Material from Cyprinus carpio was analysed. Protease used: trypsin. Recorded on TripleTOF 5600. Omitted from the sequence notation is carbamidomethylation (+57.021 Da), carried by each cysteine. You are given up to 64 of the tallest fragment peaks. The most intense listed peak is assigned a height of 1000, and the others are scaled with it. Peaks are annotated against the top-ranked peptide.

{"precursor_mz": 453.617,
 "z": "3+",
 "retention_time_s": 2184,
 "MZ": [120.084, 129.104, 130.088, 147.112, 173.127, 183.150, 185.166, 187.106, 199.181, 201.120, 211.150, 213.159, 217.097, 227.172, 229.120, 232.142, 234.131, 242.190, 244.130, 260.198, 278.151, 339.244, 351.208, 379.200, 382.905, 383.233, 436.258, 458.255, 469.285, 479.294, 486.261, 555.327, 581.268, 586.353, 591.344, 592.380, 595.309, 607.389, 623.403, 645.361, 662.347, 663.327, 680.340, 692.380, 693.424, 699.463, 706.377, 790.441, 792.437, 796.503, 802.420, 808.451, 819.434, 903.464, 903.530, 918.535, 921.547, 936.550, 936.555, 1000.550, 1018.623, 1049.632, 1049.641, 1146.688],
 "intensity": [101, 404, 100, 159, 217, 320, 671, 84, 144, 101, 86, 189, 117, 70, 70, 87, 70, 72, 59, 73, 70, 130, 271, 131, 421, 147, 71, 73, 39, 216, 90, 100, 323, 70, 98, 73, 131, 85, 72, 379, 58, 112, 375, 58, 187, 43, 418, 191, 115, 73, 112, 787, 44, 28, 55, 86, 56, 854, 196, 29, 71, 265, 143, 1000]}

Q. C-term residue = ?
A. The residue is lysine (K).

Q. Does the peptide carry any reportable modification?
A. No, nothing to report.

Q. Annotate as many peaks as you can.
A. 130.088 -> y1-NH3, 147.112 -> y1, 185.166 -> a2, 213.159 -> b2, 244.130 -> int KD, 351.208 -> y3, 479.294 -> y4, 592.380 -> y5, 693.424 -> y6, 790.441 -> y7-H2O, 808.451 -> y7, 918.535 -> y8-H2O, 936.550 -> y8, 1049.632 -> y9, 1146.688 -> y10

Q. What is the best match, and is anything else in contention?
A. LVPLKDTIKGFK, 99%

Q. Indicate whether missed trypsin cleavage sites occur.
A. 2 altogether: after K5 and K9.